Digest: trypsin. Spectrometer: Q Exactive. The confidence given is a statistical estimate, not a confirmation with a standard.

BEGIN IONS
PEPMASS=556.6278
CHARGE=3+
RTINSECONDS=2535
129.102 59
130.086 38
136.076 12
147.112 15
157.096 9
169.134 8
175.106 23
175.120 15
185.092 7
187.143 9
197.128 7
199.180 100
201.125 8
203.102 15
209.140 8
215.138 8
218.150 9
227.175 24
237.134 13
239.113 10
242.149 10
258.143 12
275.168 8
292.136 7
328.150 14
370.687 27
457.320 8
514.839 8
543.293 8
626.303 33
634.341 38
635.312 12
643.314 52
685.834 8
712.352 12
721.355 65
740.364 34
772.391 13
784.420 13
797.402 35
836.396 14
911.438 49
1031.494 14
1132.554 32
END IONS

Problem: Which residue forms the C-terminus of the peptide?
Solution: Residue: lysine (K).

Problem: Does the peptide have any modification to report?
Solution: None.

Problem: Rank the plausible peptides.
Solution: LIATHTNLERDEQK, probability 0.99

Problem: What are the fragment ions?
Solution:
129.102: y1-H2O
130.086: y1-NH3
147.112: y1
199.180: a2
227.175: b2
239.113: int TH
258.143: y2-NH3
275.168: y2
626.303: y10-H2O²⁺
635.312: y10²⁺
685.834: y11²⁺
712.352: y12-H2O²⁺
721.355: y12²⁺
1031.494: y8
1132.554: y9